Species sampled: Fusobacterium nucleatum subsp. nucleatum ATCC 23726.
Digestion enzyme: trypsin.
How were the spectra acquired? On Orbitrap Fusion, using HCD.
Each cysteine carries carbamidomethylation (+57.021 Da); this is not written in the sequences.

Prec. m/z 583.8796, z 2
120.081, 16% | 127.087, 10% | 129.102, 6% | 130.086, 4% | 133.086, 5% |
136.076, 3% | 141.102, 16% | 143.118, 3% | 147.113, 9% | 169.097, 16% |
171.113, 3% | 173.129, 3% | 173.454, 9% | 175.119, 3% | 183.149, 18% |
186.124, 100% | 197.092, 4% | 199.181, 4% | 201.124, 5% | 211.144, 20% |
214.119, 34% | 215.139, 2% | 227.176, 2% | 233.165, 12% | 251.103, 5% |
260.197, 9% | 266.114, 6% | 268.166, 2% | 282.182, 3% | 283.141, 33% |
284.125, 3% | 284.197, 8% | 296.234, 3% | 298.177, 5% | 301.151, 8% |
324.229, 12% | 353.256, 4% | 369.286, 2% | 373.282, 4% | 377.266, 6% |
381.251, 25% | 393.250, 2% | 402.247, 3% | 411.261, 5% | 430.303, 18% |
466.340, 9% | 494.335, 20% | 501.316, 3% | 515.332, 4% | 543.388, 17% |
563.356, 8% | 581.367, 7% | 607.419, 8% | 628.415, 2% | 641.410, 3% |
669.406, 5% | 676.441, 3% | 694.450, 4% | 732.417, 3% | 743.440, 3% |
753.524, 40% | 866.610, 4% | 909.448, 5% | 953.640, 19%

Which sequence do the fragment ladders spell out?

Neutral precursor mass: 1165.745 Da, from m/z 583.8796 at charge 2+.

y ions in order from the C-terminus, measured from water plus a proton (19.018):
y1 147.113: +128.095 = K
y2 260.197: +113.084 = L/I
y3 373.282: +113.085 = L/I
y4 430.303: +57.021 = G
y5 543.388: +113.085 = L/I
y7 753.524: +210.136 = possibly L/I + P
y8 866.610: +113.086 = L/I
y9 953.640: +87.030 = S
From the final y ion to the whole peptide (MH+): 213.11 = possibly G + R, or N + V

b fragments, read from the N-terminus, starting with one proton (1.007):
b2 214.119: +213.112 = possibly G + R, or N + V
b3 301.151: +87.032 = S

What the steps support is (213.112 Da)SL(210.136 Da)LGLLK; they leave the rest open. L stands for leucine or isoleucine, which have the same mass.

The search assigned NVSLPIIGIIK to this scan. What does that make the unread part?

- NV: calculated 213.111, observed 213.112
- PI: calculated 210.137, observed 210.136
The peptide's calculated mass is 1165.743 Da.

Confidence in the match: 99%
Peak assignments: y1 (147.11), y2 (260.20), y3 (373.28), y4 (430.30), y5 (543.39), y7 (753.52), y7^2 (377.27), y8 (866.61), y9 (953.64), b2 (214.12), b3 (301.15), y1-H2O (129.10), y1-NH3 (130.09), b2-NH3 (197.09), b3-H2O (283.14), b3-NH3 (284.13), a2 (186.12), internal-IG-CO (143.12), internal-IG (171.11), internal-SL-CO (173.13), internal-LP-CO (183.15), internal-II-CO (199.18), internal-SL (201.12), internal-LP (211.14), internal-II (227.18), internal-IIG (284.20), internal-SLP (298.18), internal-LPI (324.23), internal-PIIG (381.25), internal-SLPI (411.26), internal-PIIGI (494.34), internal-PIIGII (607.42)